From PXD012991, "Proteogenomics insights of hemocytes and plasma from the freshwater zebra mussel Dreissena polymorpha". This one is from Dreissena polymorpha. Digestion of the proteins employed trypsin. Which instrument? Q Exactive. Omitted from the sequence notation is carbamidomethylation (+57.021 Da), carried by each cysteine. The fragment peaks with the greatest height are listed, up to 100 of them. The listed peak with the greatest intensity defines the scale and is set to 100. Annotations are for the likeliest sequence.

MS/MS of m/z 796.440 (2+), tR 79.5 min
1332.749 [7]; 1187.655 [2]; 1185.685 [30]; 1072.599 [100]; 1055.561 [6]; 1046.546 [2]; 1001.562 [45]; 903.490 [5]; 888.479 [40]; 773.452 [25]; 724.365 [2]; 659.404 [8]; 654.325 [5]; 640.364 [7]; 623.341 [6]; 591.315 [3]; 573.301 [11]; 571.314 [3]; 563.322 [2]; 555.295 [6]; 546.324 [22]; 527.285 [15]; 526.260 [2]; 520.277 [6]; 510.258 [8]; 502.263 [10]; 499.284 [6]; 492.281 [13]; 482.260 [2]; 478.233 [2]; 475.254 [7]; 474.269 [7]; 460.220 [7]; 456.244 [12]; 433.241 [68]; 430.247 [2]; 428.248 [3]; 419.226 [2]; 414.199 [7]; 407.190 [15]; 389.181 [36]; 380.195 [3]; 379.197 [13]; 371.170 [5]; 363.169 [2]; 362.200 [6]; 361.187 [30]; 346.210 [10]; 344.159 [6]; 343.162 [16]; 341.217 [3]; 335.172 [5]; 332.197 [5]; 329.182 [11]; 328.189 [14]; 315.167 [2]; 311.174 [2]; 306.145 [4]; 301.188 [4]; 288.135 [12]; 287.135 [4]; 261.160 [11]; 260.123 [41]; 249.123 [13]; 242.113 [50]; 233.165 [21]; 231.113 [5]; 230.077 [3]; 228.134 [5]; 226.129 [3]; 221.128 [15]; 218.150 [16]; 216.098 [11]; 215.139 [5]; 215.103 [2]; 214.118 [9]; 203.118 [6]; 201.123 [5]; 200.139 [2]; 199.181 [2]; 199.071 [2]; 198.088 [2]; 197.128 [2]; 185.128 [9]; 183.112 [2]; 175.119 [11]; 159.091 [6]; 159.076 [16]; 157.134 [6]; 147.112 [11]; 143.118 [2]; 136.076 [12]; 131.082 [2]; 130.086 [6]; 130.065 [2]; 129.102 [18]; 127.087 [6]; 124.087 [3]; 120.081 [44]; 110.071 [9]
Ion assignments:
120.08	immonium F
129.10	y1-H2O
130.09	y1-NH3
131.08	a2
147.11	y1
157.13	internal IA-CO
159.08	b2
185.13	internal IA
198.09	internal SQ-H2O
200.14	y2-H2O
201.12	y2-NH3
216.10	internal SQ
218.15	y2
221.13	internal TF-CO
228.13	internal NL
230.08	internal DN
231.11	internal TF-H2O
233.17	internal FI-CO
242.11	b3-H2O
249.12	internal TF
260.12	b3
261.16	internal FI
287.14	internal SQA
288.14	internal GTF-H2O
306.15	internal GTF
329.18	y3-NH3
332.20	internal FIA
341.22	internal NLI
343.16	internal LDN
346.21	y3
379.20	a4
389.18	b4-H2O
407.19	b4
414.20	internal ALDN
419.23	internal GTFI
428.25	internal NLIS
433.24	y4
456.24	internal LDNL
492.28	y9-H2O++
502.26	b5-H2O
520.28	b5
546.32	y5
563.32	a6
573.30	b6-H2O
591.32	b6
659.40	y6
773.45	y7
888.48	y8
1001.56	y9
1046.55	b10
1055.56	y10-NH3
1072.60	y10
1185.69	y11
1332.75	y12
Best candidate: TGTFIALDNLISQAK
Assignment confidence: very high, 99%
PTMs: none | Formula: C71H118N18O23 | Calculated mass: 1590.8617 Da | Intensity explained: 77% | Measured neutral mass: 1590.865 Da | Order not fixed by the main ion series: T1-G2